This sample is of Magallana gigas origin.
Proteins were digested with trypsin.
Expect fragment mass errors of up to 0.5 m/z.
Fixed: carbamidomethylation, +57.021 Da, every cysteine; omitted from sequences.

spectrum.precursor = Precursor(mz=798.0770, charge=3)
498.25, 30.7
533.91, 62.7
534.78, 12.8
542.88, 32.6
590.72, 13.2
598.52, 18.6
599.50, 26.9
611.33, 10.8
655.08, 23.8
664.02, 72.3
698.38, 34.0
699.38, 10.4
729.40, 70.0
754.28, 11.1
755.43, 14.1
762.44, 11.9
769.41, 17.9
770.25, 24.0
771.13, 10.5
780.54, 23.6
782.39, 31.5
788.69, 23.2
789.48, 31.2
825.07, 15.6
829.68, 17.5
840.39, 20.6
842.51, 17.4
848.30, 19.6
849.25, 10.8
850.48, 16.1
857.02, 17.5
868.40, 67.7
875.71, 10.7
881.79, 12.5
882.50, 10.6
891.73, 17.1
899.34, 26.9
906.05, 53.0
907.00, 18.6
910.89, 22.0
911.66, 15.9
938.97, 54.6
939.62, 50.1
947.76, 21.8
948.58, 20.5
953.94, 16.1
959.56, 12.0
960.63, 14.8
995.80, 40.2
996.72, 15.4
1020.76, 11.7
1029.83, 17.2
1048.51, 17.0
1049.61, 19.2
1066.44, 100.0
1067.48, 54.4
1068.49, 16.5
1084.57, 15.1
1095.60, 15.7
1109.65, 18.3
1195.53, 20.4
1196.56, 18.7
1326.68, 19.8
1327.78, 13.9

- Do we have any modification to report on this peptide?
  Negative.

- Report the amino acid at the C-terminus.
  Arginine, R.

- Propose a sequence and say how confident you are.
  AGLKDSQLSLALEPEAASLYCR [99%]

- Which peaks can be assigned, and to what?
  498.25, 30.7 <y3>
533.91, 62.7 <y9(2+) or b11-H2O(2+)>
534.78, 12.8 <n/a>
542.88, 32.6 <b11(2+)>
590.72, 13.2 <n/a>
598.52, 18.6 <y10(2+)>
599.50, 26.9 <b12(2+)>
611.33, 10.8 <y4>
655.08, 23.8 <y11(2+) or b13-H2O(2+)>
664.02, 72.3 <b13(2+)>
698.38, 34.0 <y5>
699.38, 10.4 <y5 isotope>
729.40, 70.0 <n/a>
754.28, 11.1 <n/a>
755.43, 14.1 <n/a>
762.44, 11.9 <n/a>
769.41, 17.9 <y6>
770.25, 24.0 <n/a>
771.13, 10.5 <n/a>
780.54, 23.6 <n/a>
782.39, 31.5 <n/a>
788.69, 23.2 <n/a>
789.48, 31.2 <n/a>
825.07, 15.6 <n/a>
829.68, 17.5 <n/a>
840.39, 20.6 <y7>
842.51, 17.4 <n/a>
848.30, 19.6 <b17(2+)>
849.25, 10.8 <n/a>
850.48, 16.1 <n/a>
857.02, 17.5 <n/a>
868.40, 67.7 <n/a>
875.71, 10.7 <n/a>
881.79, 12.5 <n/a>
882.50, 10.6 <b9-H2O or b18-H2O(2+)>
891.73, 17.1 <b18(2+)>
899.34, 26.9 <n/a>
906.05, 53.0 <n/a>
907.00, 18.6 <n/a>
910.89, 22.0 <y16(2+)>
911.66, 15.9 <n/a>
938.97, 54.6 <b19-H2O(2+)>
939.62, 50.1 <n/a>
947.76, 21.8 <n/a>
948.58, 20.5 <n/a>
953.94, 16.1 <n/a>
959.56, 12.0 <n/a>
960.63, 14.8 <n/a>
995.80, 40.2 <n/a>
996.72, 15.4 <n/a>
1020.76, 11.7 <n/a>
1029.83, 17.2 <b20(2+)>
1048.51, 17.0 <y9-H2O>
1049.61, 19.2 <n/a>
1066.44, 100.0 <y9>
1067.48, 54.4 <y9 isotope>
1068.49, 16.5 <n/a>
1084.57, 15.1 <b11>
1095.60, 15.7 <n/a>
1109.65, 18.3 <b21(2+)>
1195.53, 20.4 <y10>
1196.56, 18.7 <y10 isotope>
1326.68, 19.8 <b13>
1327.78, 13.9 <b13 isotope>

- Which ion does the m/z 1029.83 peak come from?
  It is b20(2+) at m/z 1029.83: the first 20 residues (AGLKDSQLSLALEPEAASLY), charge 2+.

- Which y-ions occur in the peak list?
  y3, y4, y5, y6, y7, y9, y10 and y16.